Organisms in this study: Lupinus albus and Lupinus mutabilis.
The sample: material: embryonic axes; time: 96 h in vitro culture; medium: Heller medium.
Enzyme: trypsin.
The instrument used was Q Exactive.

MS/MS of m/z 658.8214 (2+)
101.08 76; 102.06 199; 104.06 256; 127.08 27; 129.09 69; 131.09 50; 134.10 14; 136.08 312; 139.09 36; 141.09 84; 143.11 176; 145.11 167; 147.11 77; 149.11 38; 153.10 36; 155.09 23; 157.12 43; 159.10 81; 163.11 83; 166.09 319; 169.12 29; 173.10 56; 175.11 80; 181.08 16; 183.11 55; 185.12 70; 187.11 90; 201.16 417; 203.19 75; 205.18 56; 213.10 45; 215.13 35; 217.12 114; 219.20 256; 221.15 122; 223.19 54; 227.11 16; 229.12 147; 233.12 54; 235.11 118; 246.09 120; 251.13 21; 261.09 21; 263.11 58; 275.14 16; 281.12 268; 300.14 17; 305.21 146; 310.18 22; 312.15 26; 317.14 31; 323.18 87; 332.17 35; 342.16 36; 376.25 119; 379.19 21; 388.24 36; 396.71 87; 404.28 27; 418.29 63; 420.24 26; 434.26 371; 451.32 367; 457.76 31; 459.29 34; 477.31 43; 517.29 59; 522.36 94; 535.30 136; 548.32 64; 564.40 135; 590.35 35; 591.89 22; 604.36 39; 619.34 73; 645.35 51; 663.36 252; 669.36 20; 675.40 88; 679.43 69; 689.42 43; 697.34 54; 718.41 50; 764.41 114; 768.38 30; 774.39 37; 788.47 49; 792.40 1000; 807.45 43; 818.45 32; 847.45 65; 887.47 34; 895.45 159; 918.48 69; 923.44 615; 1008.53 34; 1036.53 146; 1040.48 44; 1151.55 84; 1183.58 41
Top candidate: [iTRAQ8plex]-ETQEMIDF
Estimated confidence: 0.65
Next best: [iTRAQ8plex]-ETQEMLDF - 0.35
Mass alone cannot separate the I and L versions.
Identified fragments for the first candidate: 792.40: b4, 923.44: b5, 434.26: b1, 166.09: y1, 281.12: y2, 663.36: b3, 895.45: a5, 305.21: cleaved tag, 1036.53: b6, 535.30: b2, 764.41: a4, 1151.55: b7, 517.29: b2-18, 263.11: y2-18, 645.35: b3-18, 774.39: b4-18, 1008.53: a6